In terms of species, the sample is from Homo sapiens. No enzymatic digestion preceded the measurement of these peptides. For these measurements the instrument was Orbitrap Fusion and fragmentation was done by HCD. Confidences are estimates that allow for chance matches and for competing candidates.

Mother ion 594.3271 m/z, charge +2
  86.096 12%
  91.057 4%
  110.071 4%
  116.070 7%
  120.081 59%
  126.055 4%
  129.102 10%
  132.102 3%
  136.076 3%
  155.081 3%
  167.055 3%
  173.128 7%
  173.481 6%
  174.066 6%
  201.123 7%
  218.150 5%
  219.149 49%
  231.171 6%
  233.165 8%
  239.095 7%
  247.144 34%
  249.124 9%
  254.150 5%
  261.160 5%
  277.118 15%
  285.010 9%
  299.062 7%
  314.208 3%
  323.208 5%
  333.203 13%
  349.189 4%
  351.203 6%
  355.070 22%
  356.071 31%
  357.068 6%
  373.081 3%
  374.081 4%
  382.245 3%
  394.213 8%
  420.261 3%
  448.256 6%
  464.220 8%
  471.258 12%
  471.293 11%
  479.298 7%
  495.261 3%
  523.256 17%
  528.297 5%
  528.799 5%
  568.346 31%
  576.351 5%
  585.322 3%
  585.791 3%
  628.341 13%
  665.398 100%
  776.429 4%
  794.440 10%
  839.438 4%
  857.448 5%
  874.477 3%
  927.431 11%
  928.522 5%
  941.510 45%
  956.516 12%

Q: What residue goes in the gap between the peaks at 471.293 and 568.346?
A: That is a gap of 97.053, so it matches proline (P) (residue mass 97.053).

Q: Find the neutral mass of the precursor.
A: Applying (m/z − 1.00728) × 2 yields 1186.640 Da.

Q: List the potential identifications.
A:
  FVFEPPPGVKA (confidence 0.99)

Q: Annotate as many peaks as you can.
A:
| m/z | ion |
|---|---|
| 218.15 | y2 |
| 471.29 | y5 |
| 568.35 | y6 |
| 665.40 | y7 |
| 333.20 | y7^2 |
| 794.44 | y8 |
| 941.51 | y9 |
| 471.26 | y9^2 |
| 247.14 | b2 |
| 394.21 | b3 |
| 523.26 | b4 |
| 201.12 | y2-NH3 |
| 776.43 | y8-H2O |
| 219.15 | a2 |
| 495.26 | a4 |
| 585.32 | prec-H2O^2 |
| 155.08 | int(PG) |
| 249.12 | int(FE-CO) |
| 254.15 | int(PGV) |
| 277.12 | int(FE) |
| 349.19 | int(PPPG) |
| 351.20 | int(PPGV) |
| 382.25 | int(PGVK) |
| 448.26 | int(PPPGV) |
| 479.30 | int(PPGVK) |
| 576.35 | int(PPPGVK) |
| 120.08 | imm(F) |